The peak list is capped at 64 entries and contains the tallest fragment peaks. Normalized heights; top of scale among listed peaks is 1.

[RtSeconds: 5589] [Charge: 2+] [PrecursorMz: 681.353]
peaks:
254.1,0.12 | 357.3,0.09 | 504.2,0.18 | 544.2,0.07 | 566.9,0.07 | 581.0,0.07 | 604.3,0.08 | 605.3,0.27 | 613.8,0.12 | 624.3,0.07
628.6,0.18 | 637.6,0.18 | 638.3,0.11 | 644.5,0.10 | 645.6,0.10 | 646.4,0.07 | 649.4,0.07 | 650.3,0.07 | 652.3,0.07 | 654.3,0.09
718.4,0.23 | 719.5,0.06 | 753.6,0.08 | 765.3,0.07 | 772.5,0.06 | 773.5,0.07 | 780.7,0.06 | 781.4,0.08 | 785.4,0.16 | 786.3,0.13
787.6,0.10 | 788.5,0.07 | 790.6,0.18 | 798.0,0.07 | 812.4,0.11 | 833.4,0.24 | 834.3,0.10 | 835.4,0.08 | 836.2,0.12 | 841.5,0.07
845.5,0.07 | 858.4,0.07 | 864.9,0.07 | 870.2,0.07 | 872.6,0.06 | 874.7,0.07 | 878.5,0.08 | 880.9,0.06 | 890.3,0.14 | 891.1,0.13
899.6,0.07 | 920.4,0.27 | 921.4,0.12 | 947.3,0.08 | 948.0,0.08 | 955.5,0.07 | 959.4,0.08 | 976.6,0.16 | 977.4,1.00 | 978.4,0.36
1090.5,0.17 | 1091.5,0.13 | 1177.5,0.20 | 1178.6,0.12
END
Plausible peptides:
1. SPSLGSDLTFATR[Label:13C(6)15N(4)] (confidence 99%)
PTMs: a heavy SILAC label on R13
Elemental formula: C52[13C]6H94N12[15N]4O21
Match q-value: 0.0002
Protein: Beta-2-syntrophin (SNTB2, Q13425)
Protein positions: 393-405
Organism: Homo sapiens
Observed mass: 1360.691 Da
Fragment assignments: 977.4 is y9, 978.4 is y9 M+1, 605.3 is y5, 920.4 is y8, 833.4 is y7, 718.4 is y6, 1177.5 is b12 or y11, 504.2 is y4, 1090.5 is y10, 1091.5 is y10 M+1, 254.1 is b3-H2O, 921.4 is y8 M+1, 638.3 is y12^2, 834.3 is y7 M+1, 959.4 is y9-H2O, 858.4 is b9, 719.5 is y6 M+1

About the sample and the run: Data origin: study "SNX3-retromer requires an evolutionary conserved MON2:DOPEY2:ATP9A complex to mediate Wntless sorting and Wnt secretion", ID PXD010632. Derived from Homo sapiens. Proteins were subjected to digestion with trypsin. Which instrument and fragmentation? LTQ Orbitrap Velos and CID. Fragments were measured at unit resolution, so match them within 0.5 m/z.